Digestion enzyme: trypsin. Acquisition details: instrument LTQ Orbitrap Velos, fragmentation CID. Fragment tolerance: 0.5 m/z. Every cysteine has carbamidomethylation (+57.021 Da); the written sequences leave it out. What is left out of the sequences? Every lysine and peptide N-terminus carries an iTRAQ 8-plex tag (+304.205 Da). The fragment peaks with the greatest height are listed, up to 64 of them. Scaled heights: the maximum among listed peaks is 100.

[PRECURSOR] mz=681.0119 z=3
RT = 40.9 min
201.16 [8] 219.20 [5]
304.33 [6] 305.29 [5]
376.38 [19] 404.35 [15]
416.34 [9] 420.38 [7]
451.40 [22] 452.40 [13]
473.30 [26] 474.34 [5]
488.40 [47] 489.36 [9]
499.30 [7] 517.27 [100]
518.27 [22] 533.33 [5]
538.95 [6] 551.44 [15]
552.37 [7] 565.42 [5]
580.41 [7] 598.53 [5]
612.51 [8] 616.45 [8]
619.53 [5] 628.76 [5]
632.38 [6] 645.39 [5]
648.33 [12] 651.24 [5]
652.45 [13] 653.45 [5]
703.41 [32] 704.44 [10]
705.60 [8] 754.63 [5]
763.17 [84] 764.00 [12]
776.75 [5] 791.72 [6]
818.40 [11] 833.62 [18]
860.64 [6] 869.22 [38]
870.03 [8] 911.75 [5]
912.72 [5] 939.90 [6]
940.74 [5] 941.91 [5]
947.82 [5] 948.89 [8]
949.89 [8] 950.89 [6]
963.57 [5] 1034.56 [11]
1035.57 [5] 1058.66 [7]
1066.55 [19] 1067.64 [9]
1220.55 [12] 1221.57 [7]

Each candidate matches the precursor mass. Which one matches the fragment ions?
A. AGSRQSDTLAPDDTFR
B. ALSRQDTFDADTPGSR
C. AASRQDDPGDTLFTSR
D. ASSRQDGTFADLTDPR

Choice B, ALSRQDTFDADTPGSR. Counting the matched b and y ions gives 8 for A, 17 for B, 6 for C and 6 for D.

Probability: 99%
Peak identities: b1 376.38, y4 416.34, b6^2 488.40, y5-18 499.30, y5 517.27, y5 iso1 518.27, b7^2 538.95, b8^2 612.51, y6 632.38, y7 703.41, y7 iso1 704.44, b11^2 763.17, y8 818.40, y15^2 833.62, b5 860.64, b7-18 1058.66, y10 1066.55, y10 iso1 1067.64